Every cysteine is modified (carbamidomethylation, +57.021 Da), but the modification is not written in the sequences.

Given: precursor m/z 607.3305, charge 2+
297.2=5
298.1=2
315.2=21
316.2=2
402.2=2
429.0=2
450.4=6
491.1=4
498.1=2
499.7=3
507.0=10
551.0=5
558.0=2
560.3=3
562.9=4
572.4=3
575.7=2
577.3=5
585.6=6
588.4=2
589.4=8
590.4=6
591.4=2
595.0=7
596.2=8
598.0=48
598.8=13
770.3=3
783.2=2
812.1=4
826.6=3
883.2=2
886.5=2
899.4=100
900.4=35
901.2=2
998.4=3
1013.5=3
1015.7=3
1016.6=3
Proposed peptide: NSLPDSVVVQR
Confidence: 45%
Alternative assignments: NSIPDSVVVQR 45%
These differ only by I and L, which have the same mass.
Fragment ions (top candidate): 402.2: y3, 899.4: y8, 450.4: y8²⁺, 507.0: y9²⁺, 315.2: b3, 297.2: b3-H2O, 596.2: b6-H2O, 598.0: prec-H2O²⁺, 900.4: y8 isotope

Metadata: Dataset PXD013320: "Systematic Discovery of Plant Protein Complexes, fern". Derived from Ceratopteris richardii. enzyme=trypsin. The peptides were measured on Orbitrap Fusion. The fragment scans are low resolution (about ±0.5 m/z).